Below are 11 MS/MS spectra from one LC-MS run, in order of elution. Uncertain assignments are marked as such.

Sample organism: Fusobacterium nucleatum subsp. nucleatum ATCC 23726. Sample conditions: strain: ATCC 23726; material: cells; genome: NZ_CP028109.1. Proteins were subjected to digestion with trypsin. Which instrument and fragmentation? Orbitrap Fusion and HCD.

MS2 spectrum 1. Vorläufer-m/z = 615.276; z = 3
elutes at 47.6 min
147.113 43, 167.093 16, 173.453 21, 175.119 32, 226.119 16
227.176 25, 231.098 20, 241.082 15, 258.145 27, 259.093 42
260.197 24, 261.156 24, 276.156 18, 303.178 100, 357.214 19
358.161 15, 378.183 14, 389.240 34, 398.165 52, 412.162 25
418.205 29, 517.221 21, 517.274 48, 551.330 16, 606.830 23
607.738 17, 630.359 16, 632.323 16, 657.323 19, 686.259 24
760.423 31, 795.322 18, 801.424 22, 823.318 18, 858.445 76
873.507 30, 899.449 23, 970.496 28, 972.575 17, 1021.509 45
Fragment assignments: 175.12 is y1 +R, 303.18 is y3 +GA, 418.21 is y4 +D, 517.27 is y5 +V, 630.36 is y6 +L, 801.42 is y8 +GN, 858.45 is y9 +G, 1021.51 is y10 +Y, 686.26 is b6, 823.32 is b7 +H, 412.16 is b7²⁺, 607.74 is b11²⁺, 795.32 is a7
Ranked matches:
  MSSH[Carbamidomethyl]DAHYGGNLVDGAR (possible, 50%)
  [Carbamidomethyl]-MSSHDAHYGGNLVDGAR (unlikely, 15%)
  MSSHDAH[Carbamidomethyl]YGGNLVDGAR (unlikely, 5%)

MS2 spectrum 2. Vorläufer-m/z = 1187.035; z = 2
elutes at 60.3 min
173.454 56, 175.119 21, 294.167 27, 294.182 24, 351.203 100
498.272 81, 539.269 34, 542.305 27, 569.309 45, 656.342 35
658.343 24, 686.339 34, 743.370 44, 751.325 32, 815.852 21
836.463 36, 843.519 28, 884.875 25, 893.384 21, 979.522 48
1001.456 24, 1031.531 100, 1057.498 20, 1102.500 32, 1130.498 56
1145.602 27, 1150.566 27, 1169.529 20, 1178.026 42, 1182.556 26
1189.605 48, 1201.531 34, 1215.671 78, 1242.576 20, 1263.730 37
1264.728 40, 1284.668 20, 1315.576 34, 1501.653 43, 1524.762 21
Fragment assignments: 294.18 is y2 +FK, 351.20 is y3 +G, 498.27 is y4 +F, 569.31 is y5 +A, 656.34 is y6 +S, 1057.50 is y10, 1242.58 is y12 +AN, 294.17 is b2 +RH, 539.27 is b5 +SSA, 686.34 is b6 +F, 1001.46 is b10, 1130.50 is b11 +E, 1201.53 is b12 +A, 1315.58 is b13 +N, 1501.65 is b15 +GE, 751.33 is b15²⁺, 893.38 is b18-H2O²⁺, 658.34 is a6, 1102.50 is a11, 1178.03 is prec-NH3²⁺
Ranked matches:
  RHSSAFGSGNEANGEQSSAFGFK isolated at M+1 (confident, 99%)
Chemical formula: C100H146N32O36
Backbone bonds with an ion: 13 of 22
Order not shown by the fragments: R1-H2, S3-A5, G7-N10, G14-E15, Q16-S17, F22-K23

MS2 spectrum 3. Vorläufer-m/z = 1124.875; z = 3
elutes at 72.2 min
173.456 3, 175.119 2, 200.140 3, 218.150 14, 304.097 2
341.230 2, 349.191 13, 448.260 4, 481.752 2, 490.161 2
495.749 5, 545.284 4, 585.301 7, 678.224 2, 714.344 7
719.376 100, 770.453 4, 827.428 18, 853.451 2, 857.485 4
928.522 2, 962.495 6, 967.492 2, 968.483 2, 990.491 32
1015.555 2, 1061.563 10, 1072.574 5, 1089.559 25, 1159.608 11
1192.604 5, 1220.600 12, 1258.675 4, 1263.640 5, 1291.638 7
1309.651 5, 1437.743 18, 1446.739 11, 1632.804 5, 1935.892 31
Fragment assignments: 175.12 is y1 +R, 714.34 is y5, 990.49 is y7 +IY, 495.75 is y7²⁺, 1446.74 is y12, 1632.80 is y13 +W, 1309.65 is y22²⁺
Ranked matches:
  YFENEAKTDDKN[Deamidated]AIVWASLGQIYMNFFR isolated at M+1 (possible, 50%)
  YFEN[Deamidated]EAKTDDKNAIVWASLGQIYMNFFR isolated at M+1 (unlikely, 5%)

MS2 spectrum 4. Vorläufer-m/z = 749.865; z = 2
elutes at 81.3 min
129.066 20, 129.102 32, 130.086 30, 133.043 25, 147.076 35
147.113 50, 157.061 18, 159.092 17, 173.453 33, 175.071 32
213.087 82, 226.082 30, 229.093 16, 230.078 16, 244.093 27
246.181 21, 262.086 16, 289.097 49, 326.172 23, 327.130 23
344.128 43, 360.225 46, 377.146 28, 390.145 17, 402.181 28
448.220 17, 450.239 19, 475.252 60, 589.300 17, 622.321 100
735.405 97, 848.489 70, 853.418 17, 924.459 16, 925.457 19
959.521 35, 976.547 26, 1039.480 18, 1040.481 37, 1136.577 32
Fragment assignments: 147.11 is y1 +K, 246.18 is y2 +V, 360.23 is y3 +N, 475.25 is y4 +N[Deamidated], 622.32 is y5 +F, 735.41 is y6 +L, 848.49 is y7 +L, 976.55 is y8 +Q, 1136.58 is y9 +C[Carbamidomethyl], 175.07 is b2 +SS, 129.10 is y1-H2O, 130.09 is y1-NH3, 959.52 is y8-NH3, 157.06 is b2-H2O, 244.09 is b3-H2O, 147.08 is a2, 230.08 is int N[Deamidated]N, 262.09 is int TC[Carbamidomethyl], 289.10 is int C[Carbamidomethyl]Q, 377.15 is int FN[Deamidated]N, 390.15 is int TC[Carbamidomethyl]Q, 402.18 is int C[Carbamidomethyl]QL, 133.04 is immonium C(cam)
Ranked matches:
  SSSTC[Carbamidomethyl]QLLFN[Deamidated]NVK (probable, 90%)
  SSSTC[Carbamidomethyl]QLLFNN[Deamidated]VK (unlikely, 10%)
Chemical formula: C63H103N17O23S
Backbone bonds with an ion: 10 of 12
Order not shown by the fragments: S3-T4

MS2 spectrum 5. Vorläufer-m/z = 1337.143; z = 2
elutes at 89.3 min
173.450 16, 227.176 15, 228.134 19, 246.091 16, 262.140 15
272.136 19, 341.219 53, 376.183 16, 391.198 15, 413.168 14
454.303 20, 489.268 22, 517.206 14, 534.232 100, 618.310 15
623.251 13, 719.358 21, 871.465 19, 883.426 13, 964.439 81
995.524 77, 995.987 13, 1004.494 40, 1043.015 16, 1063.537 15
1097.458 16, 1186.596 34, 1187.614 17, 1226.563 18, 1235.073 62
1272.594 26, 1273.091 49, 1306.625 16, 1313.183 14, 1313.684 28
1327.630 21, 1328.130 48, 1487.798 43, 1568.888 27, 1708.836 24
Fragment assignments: 1097.46 is y10, 1708.84 is y15, 272.14 is b2 +RD, 534.23 is b4 +FD, 964.44 is b8, 1306.63 is b11 +LTQ, 1004.49 is b17²⁺, 1235.07 is b21²⁺, 517.21 is b4-NH3, 995.99 is b17-NH3²⁺, 1226.56 is b21-NH3²⁺, 1327.63 is prec-H2O²⁺, 1328.13 is prec-NH3²⁺, 246.09 is int MN
Ranked matches:
  RDFDTTLDLTQIRPYGDTMNDGK isolated at M+1 (probable, 90%)
Chemical formula: C113H178N32O41S
Backbone bonds with an ion: 7 of 22
Order not shown by the fragments: R1-D2, F3-D4, T5-D8, L9-Q11, I12-R13, P14-D17, T18-D21, G22-K23

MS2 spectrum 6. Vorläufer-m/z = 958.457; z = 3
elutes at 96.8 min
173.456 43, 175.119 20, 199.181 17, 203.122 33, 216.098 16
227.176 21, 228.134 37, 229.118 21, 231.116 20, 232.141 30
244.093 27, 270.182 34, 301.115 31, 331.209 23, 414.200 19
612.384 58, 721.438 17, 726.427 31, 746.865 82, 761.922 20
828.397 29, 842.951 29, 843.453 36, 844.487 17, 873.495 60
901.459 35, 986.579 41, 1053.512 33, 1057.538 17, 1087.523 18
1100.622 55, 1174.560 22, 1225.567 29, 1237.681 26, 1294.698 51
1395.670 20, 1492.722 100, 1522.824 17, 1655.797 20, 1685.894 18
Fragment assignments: 721.44 is y6, 1053.51 is y9 +C[Carbamidomethyl]GD, 1225.57 is y11 +GD, 1395.67 is y13 +GL, 1492.72 is y14 +P, 746.87 is y14²⁺, 1655.80 is y15 +Y, 828.40 is y15²⁺, 229.12 is b2 +ID, 414.20 is b4 +QG, 228.13 is int GLG, 301.12 is int DQG
Ranked matches:
  IDQGLNENGYIYPGLGDC[Carbamidomethyl]GDRIFGTK isolated at M+1 (likely, 65%)
  IDQGLNEN[Deamidated]GYIYPGLGDC[Carbamidomethyl]GDRIFGTK (unlikely, 20%)

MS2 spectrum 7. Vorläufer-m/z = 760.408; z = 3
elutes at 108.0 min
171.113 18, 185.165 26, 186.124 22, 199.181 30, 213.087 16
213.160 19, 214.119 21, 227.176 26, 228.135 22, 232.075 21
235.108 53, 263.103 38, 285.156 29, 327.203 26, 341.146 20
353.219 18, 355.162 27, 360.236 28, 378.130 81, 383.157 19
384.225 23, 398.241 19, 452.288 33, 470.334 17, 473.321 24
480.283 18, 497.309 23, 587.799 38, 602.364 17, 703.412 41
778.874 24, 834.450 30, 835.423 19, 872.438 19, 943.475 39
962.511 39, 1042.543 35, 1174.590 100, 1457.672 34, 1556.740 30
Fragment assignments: 360.24 is y3 +GRK, 473.32 is y4 +I, 602.36 is y5 +E, 703.41 is y6 +T, 834.45 is y7 +M, 962.51 is y8 +Q, 1174.59 is y10 +PD, 587.80 is y10²⁺, 1457.67 is y13 +N[Ammonia-loss]GE, 1556.74 is y14 +V, 778.87 is y14²⁺, 835.42 is y15²⁺ +L, 171.11 is b2 +LG, 398.24 is b4 +LN, 497.31 is b5 +V, 480.28 is b5-NH3, 185.17 is int VL-CO, 186.12 is int NV-CO, 199.18 is int LL-CO, 213.09 is int PD, 213.16 is int VL, 214.12 is int NV, 227.18 is int LL, 228.14 is int LN, 285.16 is int GLN, 327.20 is int LNV, 341.15 is int PDQ, 383.16 is int VN[Ammonia-loss]GE, 384.23 is int GLNV
Ranked matches:
  LGLNVLLVN[Ammonia-loss]GEPDQMTEIGRK (likely, 70%)

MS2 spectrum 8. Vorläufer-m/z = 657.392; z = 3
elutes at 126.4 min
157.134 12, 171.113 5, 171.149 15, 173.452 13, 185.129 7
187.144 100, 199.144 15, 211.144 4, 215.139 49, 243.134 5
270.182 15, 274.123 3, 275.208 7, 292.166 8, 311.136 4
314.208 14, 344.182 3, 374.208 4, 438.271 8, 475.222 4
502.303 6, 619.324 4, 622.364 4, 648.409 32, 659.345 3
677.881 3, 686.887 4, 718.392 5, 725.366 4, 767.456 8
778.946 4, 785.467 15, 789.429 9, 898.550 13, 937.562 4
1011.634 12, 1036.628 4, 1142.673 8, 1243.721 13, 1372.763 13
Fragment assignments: 275.21 is y2 +KK, 438.27 is y3 +Y, 648.41 is y5 +PI, 785.47 is y6 +H, 898.55 is y7 +L, 1011.63 is y8 +I, 1142.67 is y9 +M, 1243.72 is y10 +T, 622.36 is y10²⁺, 1372.76 is y11 +E, 686.89 is y11²⁺, 778.95 is y13²⁺ +AI, 215.14 is b2 +TI, 314.21 is b3 +V, 677.88 is y11-H2O²⁺, 187.14 is a2, 157.13 is int AI-CO, 171.11 is int VA, 171.15 is int VV-CO, 185.13 is int AI, 199.14 is int VV, 211.14 is int PI, 243.13 is int IE, 270.18 is int VVA, 292.17 is int YK, 344.18 is int IET, 374.21 is int PIY, 475.22 is int IETM, 502.30 is int PIYK
Ranked matches:
  TIVVAIETMILHPIYKK isolated at M+1 (confident, 99%)
Chemical formula: C93H157N21O23S
Backbone bonds with an ion: 12 of 16
Order not shown by the fragments: T1-I2, A5-I6, P13-I14

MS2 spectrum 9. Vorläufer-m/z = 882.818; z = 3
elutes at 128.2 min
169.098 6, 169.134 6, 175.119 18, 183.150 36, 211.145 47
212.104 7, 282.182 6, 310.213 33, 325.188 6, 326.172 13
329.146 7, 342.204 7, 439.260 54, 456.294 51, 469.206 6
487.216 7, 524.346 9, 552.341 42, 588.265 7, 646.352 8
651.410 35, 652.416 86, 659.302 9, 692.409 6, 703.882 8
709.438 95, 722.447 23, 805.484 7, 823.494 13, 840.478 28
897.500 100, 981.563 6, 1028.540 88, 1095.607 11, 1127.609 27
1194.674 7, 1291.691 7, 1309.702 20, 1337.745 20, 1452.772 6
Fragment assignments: 175.12 is y1 +R, 456.29 is y4 +PAI, 652.42 is y6 +PV, 709.44 is y7 +G, 840.48 is y8 +M, 897.50 is y9 +G, 1028.54 is y10 +M, 1127.61 is y11 +V, 1337.75 is y13 +PL, 1452.77 is y14 +D, 211.15 is b2 +PL, 310.21 is b3 +V, 439.26 is b4 +E, 552.34 is b5 +I, 651.41 is b6 +V, 722.45 is b7 +A, 823.49 is b8 +T, 981.56 is b10 +GT, 1095.61 is b12 +GG, 1194.67 is b13 +V, 1309.70 is b14 +D, 692.41 is y7-NH3, 805.48 is b8-H2O, 1291.69 is b14-H2O, 183.15 is a2, 524.35 is a5, 169.10 is int PA, 282.18 is int PAI, 326.17 is int DPL, 329.15 is int GGVD, 342.20 is int LVE
Ranked matches:
  PLVEIVATGTGGVDPLVMGMGPVPAIR (confident, 99%)
Chemical formula: C118H200N30O34S2
Backbone bonds with an ion: 19 of 26
Order not shown by the fragments: P1-L2, G9-T10, P15-L16, P22-V23, P24-I26

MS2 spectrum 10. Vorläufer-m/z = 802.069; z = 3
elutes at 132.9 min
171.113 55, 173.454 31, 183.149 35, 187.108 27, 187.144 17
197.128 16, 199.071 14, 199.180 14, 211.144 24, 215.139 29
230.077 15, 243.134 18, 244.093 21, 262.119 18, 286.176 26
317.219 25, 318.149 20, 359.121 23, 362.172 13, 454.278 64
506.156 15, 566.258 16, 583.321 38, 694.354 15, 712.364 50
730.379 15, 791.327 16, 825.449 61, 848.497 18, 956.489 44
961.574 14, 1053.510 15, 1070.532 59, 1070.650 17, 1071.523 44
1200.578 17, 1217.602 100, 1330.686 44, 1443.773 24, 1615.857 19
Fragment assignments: 317.22 is y3 +GIK, 454.28 is y4 +H, 583.32 is y5 +E, 712.36 is y6 +E, 825.45 is y7 +L, 956.49 is y8 +M, 1070.53 is y9 +N, 1217.60 is y10 +F, 1330.69 is y11 +I, 1443.77 is y12 +L, 1615.86 is y14 +TA, 171.11 is b2 +GI, 318.15 is b3 +M[Oxidation], 694.35 is y6-H2O, 1053.51 is y9-NH3, 1200.58 is y10-NH3, 187.14 is int IT-CO, 197.13 is int IT-H2O, 215.14 is int IT, 230.08 is int N[Deamidated]N, 243.13 is int EI, 244.09 is int NE, 262.12 is int FN, 286.18 is int ITA, 359.12 is int N[Deamidated]NE, 506.16 is int M[Oxidation]N[Deamidated]NE
Ranked matches:
  GIM[Oxidation]N[Deamidated]NEITALIFNMLEEHGIK (possible, 45%)
  GIM[Oxidation]NN[Deamidated]EITALIFNMLEEHGIK (possible, 45%)
  GIM[Oxidation]NNEITALIFNMLEEHGIK isolated at M+1 (unlikely, 5%)

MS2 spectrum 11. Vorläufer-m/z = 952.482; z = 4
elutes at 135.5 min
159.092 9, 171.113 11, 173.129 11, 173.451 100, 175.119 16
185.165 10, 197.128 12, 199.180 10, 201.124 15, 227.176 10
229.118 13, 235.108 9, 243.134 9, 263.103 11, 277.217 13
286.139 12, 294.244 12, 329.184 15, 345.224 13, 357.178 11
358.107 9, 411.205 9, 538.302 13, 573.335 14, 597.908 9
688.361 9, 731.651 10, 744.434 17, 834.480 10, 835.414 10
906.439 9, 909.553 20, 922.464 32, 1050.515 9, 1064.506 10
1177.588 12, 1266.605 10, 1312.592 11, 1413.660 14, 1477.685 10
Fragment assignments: 175.12 is y1 +R, 345.22 is y3 +AV, 573.34 is y5 +LD, 688.36 is y6 +D, 922.46 is y8 +SF, 1050.52 is y9 +Q, 1266.61 is y11 +DT, 1413.66 is y12 +F, 329.18 is b4, 538.30 is b7-H2O, 286.14 is int DAV
Ranked matches:
  ASLGLGGITSQLVSLHEEGLMDALFDTQSFDLDAVR isolated at M+1 (probable, 90%)
Chemical formula: C166H265N43O57S
Backbone bonds with an ion: 9 of 35
Order not shown by the fragments: A1-G4, L5-L24, D26-T27, S29-F30, L32-D33, A34-V35